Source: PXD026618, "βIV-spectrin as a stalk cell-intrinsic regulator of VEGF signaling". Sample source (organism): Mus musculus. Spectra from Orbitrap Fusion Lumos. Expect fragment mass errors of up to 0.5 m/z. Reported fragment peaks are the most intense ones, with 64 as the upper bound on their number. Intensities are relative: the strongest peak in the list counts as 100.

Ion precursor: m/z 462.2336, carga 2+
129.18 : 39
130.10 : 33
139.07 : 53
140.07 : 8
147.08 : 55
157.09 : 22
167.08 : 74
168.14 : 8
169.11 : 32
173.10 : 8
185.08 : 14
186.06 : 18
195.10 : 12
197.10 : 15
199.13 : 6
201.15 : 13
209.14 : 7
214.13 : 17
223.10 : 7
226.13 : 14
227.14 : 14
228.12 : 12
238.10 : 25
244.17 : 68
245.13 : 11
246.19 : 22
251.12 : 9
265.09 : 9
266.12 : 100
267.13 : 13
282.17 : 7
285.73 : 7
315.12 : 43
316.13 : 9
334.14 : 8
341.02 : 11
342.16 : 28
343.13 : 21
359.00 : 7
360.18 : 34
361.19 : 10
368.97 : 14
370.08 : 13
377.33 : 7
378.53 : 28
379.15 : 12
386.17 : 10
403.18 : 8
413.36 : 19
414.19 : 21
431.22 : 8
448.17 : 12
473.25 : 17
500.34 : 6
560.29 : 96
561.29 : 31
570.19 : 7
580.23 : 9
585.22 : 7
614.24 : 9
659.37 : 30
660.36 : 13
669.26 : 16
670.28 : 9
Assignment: S(+79.97)PVSINVK
Posterior probability: 99%
Mods: phosphorylation on S1 | Monoisotopic mass: 922.4525 Da | Matched intensity: 41% | Source protein: Cyclin-L1 (Ccnl1, Q52KE7) | Position in protein: 358-365 | Taxon: Mus musculus | Neutral mass: 922.453 Da | Residues whose order the peaks leave open: S1-P2
Explained peaks:
* 147.08 = y1
* 246.19 = y2
* 360.18 = y3
* 473.25 = y4
* 560.29 = y5
* 659.37 = y6
* 265.09 = b2
* 342.16 = y3-H2O
* 167.08 = b2-H3PO4
* 266.12 = b3-H3PO4
* 580.23 = b6-H3PO4
* 413.36 = prec-H3PO4++
* 361.19 = y3 M+1
* 561.29 = y5 M+1
* 660.36 = y6 M+1